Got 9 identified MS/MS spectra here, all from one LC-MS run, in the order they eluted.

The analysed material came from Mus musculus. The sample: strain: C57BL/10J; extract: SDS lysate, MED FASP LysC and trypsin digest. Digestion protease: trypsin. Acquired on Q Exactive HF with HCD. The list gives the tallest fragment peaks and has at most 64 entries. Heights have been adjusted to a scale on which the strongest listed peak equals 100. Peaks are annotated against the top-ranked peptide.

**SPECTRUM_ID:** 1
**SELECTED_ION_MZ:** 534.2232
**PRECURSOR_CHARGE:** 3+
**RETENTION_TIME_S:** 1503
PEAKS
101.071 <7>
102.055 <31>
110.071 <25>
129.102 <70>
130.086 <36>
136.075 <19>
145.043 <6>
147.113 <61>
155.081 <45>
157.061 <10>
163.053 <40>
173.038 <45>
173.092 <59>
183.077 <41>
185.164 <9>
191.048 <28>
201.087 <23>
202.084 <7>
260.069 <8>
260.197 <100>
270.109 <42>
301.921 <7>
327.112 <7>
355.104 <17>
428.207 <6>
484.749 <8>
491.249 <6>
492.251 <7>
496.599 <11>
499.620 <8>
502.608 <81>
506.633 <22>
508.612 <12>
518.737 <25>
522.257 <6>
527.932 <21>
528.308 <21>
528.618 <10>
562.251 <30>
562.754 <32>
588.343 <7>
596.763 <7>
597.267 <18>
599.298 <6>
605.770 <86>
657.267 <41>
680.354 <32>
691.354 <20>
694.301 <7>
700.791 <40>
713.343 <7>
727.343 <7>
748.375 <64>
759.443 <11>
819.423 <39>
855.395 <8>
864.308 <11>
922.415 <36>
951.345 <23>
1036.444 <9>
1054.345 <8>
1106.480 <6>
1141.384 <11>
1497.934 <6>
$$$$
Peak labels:
102.06,a1
129.10,y1-H2O
130.09,y1-NH3
147.11,y1
163.05,int(SC-CO)
173.04,int(SC-H2O)
173.09,a2
183.08,b2-H2O
191.05,int(SC)
201.09,b2
260.20,y2
270.11,b3-H2O
518.74,y10++
562.25,y11++
562.75,y11++ isotope
588.34,y5
596.76,y12-H2O++
597.27,y12-NH3++
605.77,y12++
657.27,y13++
691.35,y6
700.79,y14++
748.38,y7
819.42,y8
922.42,y9
1106.48,y11-NH3
Leading candidate: EASCSSNCAGCGRDIK 99%
Modifications: none; Molecular formula: C59H101N21O25S3; Intensity explained: 66%; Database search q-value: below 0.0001

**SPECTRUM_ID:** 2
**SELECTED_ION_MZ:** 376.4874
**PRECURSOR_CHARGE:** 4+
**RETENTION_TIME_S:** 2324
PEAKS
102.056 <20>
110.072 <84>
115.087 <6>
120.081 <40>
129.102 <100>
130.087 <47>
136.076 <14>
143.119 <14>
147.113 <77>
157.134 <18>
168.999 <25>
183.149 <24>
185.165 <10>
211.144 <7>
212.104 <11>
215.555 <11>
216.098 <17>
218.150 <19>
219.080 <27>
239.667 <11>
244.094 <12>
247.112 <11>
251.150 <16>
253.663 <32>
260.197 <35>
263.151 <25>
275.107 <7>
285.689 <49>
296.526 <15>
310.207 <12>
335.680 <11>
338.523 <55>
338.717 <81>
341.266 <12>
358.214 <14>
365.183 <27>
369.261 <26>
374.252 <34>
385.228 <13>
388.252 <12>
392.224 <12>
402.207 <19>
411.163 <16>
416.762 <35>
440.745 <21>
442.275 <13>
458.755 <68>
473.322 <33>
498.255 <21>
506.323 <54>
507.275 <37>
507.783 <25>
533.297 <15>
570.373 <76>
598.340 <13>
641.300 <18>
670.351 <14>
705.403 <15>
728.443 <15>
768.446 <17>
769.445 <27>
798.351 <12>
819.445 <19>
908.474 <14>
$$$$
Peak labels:
110.07,imm H
120.08,b2-NH3++
129.10,y1-H2O
130.09,y1-NH3
147.11,y1
251.15,int(IH)
253.66,b4++
260.20,y2
285.69,y5++
310.21,b5++
338.72,b6++
341.27,a3
369.26,b3
388.25,b7++
416.76,b8++
473.32,y4
506.32,b4
570.37,y5
728.44,y7
Leading candidate: RVIHLGVGTPGRIK 99%
Modifications: none; Molecular formula: C67H119N23O16; Intensity explained: 49%; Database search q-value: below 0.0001; Protein match: Protein CMSS1 (Cmss1, Q9CZT6); Protein positions: 201-214

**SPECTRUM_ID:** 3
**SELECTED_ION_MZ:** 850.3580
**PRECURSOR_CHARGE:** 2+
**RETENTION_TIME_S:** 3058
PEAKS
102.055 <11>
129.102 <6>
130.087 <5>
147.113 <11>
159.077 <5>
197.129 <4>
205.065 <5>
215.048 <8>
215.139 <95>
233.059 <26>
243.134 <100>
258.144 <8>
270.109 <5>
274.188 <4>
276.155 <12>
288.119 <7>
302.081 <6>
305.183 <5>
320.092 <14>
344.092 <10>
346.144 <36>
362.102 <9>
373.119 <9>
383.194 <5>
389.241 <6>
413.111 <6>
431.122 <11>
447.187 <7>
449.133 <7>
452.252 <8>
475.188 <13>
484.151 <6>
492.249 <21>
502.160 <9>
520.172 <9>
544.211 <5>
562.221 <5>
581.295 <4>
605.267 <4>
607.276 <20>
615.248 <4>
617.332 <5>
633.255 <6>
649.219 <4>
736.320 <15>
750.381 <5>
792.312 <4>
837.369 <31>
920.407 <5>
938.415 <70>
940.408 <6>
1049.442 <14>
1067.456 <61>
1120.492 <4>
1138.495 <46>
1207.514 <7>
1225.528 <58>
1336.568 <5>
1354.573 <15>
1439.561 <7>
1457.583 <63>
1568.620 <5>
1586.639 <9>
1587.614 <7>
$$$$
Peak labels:
102.06,imm E
129.10,y1-H2O
130.09,y1-NH3
147.11,y1
159.08,int(SA)
205.07,int(EC-CO)
215.05,int(EC-H2O)
215.14,a2
233.06,int(EC)
243.13,b2
258.14,y2-H2O
270.11,int(ESA-H2O)
276.16,y2
288.12,int(ESA)
302.08,int(CES-H2O)
320.09,int(CES)
344.09,int(ECE-H2O)
346.14,b3
362.10,int(ECE)
389.24,y3
449.13,int(ECES)
475.19,b4
492.25,y4
544.21,b5-H2O
562.22,b5
607.28,y5
615.25,b6-H2O
633.26,b6
736.32,y6
837.37,y7
920.41,y8-H2O
938.42,y8
1049.44,y9-H2O
1067.46,y9
1120.49,y10-H2O
1138.50,y10
1207.51,y11-H2O
1225.53,y11
1336.57,y12-H2O
1354.57,y12
1439.56,y13-H2O
1457.58,y13
1568.62,y14-H2O
1586.64,y14
Leading candidate: IECESAETTEDCIEK 99%
Modifications: none; Molecular formula: C67H110N16O31S2; Intensity explained: 88%; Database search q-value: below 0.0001

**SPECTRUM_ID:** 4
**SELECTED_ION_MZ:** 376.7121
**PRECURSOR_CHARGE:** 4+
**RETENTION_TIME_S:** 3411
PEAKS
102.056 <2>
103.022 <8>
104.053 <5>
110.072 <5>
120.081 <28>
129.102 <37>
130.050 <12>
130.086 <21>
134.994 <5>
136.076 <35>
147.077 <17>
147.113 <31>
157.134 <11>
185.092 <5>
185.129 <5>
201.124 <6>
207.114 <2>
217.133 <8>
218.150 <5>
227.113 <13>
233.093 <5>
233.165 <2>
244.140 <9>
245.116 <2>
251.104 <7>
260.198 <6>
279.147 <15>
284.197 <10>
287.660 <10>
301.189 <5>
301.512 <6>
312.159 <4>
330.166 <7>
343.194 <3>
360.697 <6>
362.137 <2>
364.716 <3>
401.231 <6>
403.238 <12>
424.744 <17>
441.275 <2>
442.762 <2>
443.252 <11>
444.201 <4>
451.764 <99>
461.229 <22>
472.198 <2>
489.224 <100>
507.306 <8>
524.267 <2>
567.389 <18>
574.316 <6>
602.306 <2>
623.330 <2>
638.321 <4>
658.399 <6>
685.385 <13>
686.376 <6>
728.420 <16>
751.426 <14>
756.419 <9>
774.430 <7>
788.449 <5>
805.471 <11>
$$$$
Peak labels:
104.05,imm M
120.08,imm F
129.10,y1-H2O
130.09,y1-NH3
147.11,y1
201.12,y2-NH3
218.15,y2
227.11,b2-NH3
244.14,b2
245.12,b4++
301.51,y8+++
401.23,int(PFR)
403.24,y7++
443.25,y8-NH3++
451.76,y8++
461.23,a4
472.20,b4-NH3
489.22,b4
574.32,a5
602.31,b5
658.40,y6
788.45,y7-NH3
805.47,y7
Leading candidate: SRMNIPFRIGNAK 99%
Modifications: none; Molecular formula: C65H110N22O17S; Intensity explained: 58%; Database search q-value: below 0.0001; Protein match: Phosphoserine aminotransferase (Psat1, Q99K85); Protein positions: 299-311

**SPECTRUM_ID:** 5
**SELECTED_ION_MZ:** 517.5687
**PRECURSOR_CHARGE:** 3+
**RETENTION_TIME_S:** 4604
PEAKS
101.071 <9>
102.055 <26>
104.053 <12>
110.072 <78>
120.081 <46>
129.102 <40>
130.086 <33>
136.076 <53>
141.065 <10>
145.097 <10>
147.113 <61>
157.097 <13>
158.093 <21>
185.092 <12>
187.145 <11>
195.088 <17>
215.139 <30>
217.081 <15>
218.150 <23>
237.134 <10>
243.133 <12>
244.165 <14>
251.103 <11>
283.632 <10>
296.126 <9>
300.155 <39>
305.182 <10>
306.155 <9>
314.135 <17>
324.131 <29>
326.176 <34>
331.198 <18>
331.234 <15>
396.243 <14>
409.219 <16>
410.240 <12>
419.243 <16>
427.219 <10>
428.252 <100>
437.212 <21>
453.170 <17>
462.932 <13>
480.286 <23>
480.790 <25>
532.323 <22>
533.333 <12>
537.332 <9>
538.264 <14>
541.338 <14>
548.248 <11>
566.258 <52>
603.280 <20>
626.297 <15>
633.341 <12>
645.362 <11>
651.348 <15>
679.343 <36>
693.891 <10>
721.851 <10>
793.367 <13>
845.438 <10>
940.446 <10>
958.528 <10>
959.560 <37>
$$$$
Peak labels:
104.05,imm M
120.08,imm F
129.10,y1-H2O
130.09,y1-NH3
136.08,imm Y
147.11,y1
158.09,a2
679.34,y5
793.37,y6
940.45,y7
Leading candidate: NAFDYFNNMRMK 90%
Modifications: none; Molecular formula: C68H99N19O19S2; Intensity explained: 24%; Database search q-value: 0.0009; Protein match: WD repeat-containing protein 44 (Wdr44, Q6NVE8); Protein positions: 544-555

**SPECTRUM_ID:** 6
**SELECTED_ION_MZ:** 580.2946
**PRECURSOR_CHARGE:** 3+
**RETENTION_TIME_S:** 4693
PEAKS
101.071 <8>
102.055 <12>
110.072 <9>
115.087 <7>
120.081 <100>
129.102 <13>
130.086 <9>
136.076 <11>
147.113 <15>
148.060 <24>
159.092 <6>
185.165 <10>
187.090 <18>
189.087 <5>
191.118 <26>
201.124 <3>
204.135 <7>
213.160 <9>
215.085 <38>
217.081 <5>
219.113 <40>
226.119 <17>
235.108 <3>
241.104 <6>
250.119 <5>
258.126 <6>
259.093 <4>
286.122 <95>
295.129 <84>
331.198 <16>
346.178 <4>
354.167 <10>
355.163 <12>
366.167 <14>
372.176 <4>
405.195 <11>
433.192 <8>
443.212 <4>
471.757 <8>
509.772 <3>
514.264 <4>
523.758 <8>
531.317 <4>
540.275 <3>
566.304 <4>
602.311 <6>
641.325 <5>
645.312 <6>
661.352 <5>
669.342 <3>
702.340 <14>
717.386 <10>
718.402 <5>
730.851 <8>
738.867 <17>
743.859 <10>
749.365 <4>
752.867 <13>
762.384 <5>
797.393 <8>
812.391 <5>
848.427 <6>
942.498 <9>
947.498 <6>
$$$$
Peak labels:
101.07,imm Q
102.06,a1
129.10,y1-H2O
130.09,y1-NH3
147.11,y1
159.09,imm W
259.09,b2
331.20,y3
354.17,b3-H2O
372.18,b3
443.21,b4
471.76,y8++
531.32,y5
540.28,b5
717.39,y6
942.50,y8
Leading candidate: EELAPQEPQWSLPSK 90%
Modifications: none; Molecular formula: C78H119N19O26; Intensity explained: 16%; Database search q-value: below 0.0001; Protein match: MAP7 domain-containing protein 1 (Map7d1, A2AJI0); Protein positions: 769-783

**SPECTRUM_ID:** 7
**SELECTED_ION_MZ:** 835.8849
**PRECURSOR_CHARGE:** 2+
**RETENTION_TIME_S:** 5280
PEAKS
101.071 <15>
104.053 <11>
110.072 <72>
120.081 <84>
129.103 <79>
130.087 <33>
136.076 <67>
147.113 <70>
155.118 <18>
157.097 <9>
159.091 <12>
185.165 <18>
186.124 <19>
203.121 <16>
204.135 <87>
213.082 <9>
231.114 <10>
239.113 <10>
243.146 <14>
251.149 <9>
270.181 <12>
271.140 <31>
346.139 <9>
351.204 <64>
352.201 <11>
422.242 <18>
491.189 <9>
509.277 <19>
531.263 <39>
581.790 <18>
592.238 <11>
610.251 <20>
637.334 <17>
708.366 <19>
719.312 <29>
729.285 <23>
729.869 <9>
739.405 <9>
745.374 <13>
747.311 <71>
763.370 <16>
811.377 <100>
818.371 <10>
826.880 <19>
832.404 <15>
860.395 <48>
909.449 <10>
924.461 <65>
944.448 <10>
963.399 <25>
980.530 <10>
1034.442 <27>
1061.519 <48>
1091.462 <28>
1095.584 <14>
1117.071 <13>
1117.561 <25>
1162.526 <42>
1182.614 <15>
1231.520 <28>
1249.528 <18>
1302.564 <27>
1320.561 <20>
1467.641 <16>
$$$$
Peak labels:
101.07,imm Q
110.07,imm H
120.08,imm F
129.10,y1-H2O
130.09,y1-NH3
136.08,imm Y
147.11,y1
186.12,y2-H2O
204.14,y2
231.11,a2
239.11,int(TH)
251.15,int(HI)
346.14,b3
351.20,y3
352.20,int(THI)
422.24,y4
491.19,b4-H2O
509.28,y5
531.26,y11++
581.79,y12++
592.24,b5-H2O
610.25,b5
637.33,y7
708.37,y8
719.31,a6
747.31,b6
811.38,y9
826.88,prec-H2O++
832.40,a7
860.40,b7
924.46,y10
963.40,b8
1034.44,b9
1061.52,y11
1091.46,b10
1231.52,b12-H2O
1249.53,b12
1302.56,b13-H2O
1320.56,b13
1467.64,b14
Leading candidate: [Gln->pyro-Glu]-QFSYTHICAGASAFGK 99%
Modifications: cyclisation to pyroglutamate on the N-terminus; Molecular formula: C76H107N19O22S; Intensity explained: 79%; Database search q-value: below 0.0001; Protein match: Electron transfer flavoprotein subunit alpha, mitochondrial (Etfa, Q99LC5); Protein positions: 102-117

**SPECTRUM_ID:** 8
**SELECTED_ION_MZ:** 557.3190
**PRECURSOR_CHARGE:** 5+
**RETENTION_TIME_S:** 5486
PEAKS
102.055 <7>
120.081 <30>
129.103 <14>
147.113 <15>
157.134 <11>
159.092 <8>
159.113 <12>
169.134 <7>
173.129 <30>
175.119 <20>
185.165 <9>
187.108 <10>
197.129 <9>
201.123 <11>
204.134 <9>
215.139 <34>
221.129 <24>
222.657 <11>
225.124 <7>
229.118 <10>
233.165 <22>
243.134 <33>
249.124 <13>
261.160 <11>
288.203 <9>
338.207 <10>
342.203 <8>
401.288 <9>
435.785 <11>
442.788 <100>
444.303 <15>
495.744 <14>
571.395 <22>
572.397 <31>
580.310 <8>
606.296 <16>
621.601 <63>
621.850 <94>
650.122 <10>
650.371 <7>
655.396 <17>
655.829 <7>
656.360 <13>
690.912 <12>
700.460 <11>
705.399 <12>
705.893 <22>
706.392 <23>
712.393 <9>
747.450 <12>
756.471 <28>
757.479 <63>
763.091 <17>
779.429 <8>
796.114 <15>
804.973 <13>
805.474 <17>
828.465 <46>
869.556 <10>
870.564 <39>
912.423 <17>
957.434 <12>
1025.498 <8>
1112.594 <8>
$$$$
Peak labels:
102.06,imm E
129.10,y1-H2O
147.11,y1
159.11,y3++
187.11,b2
655.40,y12++
690.91,y13++
747.45,y14++
763.09,y21+++
796.11,y22+++
804.97,y15++
805.47,y15++ isotope
828.47,y23+++
Leading candidate: VSLPVNDRGHVDIALARPLIEEAGLK 90%
Modifications: none; Molecular formula: C123H208N36O37; Intensity explained: 17%; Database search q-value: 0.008; Protein match: WD repeat and FYVE domain-containing protein 3 (Wdfy3, Q6VNB8); Protein positions: 2220-2245
Looks chimeric with: ELLGQGLLLR (2+, m/z 556.35): y1 175.12, b2 243.13, y2 288.20, y3 401.29, y5 571.40, y7 756.47, y8 869.56

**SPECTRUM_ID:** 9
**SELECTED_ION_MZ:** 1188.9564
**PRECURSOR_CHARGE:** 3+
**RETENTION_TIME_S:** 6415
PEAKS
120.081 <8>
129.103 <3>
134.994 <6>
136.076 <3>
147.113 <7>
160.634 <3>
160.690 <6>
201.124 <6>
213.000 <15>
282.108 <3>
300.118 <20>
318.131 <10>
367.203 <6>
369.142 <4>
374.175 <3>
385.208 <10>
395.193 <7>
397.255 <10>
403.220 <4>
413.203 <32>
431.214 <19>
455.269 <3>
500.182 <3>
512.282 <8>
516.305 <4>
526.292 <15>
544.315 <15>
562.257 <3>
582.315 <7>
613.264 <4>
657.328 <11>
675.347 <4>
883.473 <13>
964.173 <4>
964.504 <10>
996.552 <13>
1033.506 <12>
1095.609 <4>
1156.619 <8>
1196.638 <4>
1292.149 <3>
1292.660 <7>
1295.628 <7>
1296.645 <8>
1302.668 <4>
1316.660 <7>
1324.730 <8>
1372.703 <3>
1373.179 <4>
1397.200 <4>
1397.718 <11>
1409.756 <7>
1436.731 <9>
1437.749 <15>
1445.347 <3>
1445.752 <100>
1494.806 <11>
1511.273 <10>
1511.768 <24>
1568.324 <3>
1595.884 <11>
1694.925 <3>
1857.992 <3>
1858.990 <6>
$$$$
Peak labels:
120.08,imm F
129.10,y1-H2O
136.08,imm Y
147.11,y1
201.12,int(SI)
300.12,b3-H2O
318.13,b3
397.26,y3
403.22,a4
413.20,b4-H2O
431.21,b4
455.27,int(IIMP)
512.28,y4
526.29,b5-H2O
657.33,b6-H2O
675.35,b6
883.47,y8
964.50,b9-H2O
996.55,y9
1095.61,y10
1292.15,y23++
1292.66,y23++ isotope
1324.73,y12
1397.20,y25++
1436.73,y26-H2O++
1445.75,y26++
1494.81,y14
1511.27,y27++
1511.77,y27++ isotope
1595.88,y15
1694.93,y16
1857.99,y17
1858.99,y17 isotope
Leading candidate: ETSIIMPPIFTSFQDYVTGLQTVISNAVDHIK 99%
Modifications: none; Molecular formula: C162H254N38O50S; Intensity explained: 67%; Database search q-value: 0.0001; Protein match: N-alpha-acetyltransferase 25, NatB auxiliary subunit (Naa25, Q8BWZ3); Protein positions: 878-909